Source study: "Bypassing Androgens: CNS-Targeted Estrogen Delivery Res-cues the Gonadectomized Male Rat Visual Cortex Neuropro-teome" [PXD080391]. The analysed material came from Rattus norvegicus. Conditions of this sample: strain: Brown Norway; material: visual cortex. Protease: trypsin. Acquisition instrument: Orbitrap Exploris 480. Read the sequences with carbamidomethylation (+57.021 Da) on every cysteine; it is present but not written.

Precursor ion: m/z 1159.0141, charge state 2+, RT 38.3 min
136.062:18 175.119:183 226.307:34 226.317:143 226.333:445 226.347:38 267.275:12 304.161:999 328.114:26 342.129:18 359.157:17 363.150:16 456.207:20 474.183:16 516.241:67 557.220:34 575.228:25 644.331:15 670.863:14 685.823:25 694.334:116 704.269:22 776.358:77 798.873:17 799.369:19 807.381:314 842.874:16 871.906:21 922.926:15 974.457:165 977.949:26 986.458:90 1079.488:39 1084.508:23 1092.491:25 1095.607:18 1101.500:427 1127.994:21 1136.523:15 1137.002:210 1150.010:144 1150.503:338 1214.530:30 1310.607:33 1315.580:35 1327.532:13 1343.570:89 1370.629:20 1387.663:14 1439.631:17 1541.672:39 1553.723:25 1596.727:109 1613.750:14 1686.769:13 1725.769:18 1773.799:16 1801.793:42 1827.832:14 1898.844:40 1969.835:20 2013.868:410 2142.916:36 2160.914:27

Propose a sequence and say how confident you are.
DTEQTEPEQREPTPYPDER
P(correct): 0.99

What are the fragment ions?
y2+	304.161
y18++	1101.500
b17+	2013.868
precursor-NH3++	1150.503
y13++	807.381
y1+	175.119
y8+	974.457
precursor-H2O++	1150.010
y11++	694.334
y13-NH3+	1596.727
y16++	986.458
b11+	1343.570
y6+	776.358
y4+	516.241
b15+	1801.793
b16+	1898.844
b13+	1541.672
b18+	2142.916
a11+	1315.580
b5-H2O+	557.220
b10+	1214.530
b3-H2O+	328.114
y16-NH3++	977.949
b5+	575.228
y11-NH3++	685.823
y18-H2O++	1092.491
b6+	704.269
y14++	871.906
y11-NH3+	1370.629
internal QTEP	456.207
y13-NH3++ isotope	799.369
y14-NH3+	1725.769
internal PDE	342.129
y13-NH3++	798.873
internal TEQ	359.157
a15+	1773.799
b4+	474.183
y13+	1613.750
y11+	1387.663

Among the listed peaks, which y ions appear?
y1, y2, y4, y6, y8, y11, y13, y14, y16 and y18.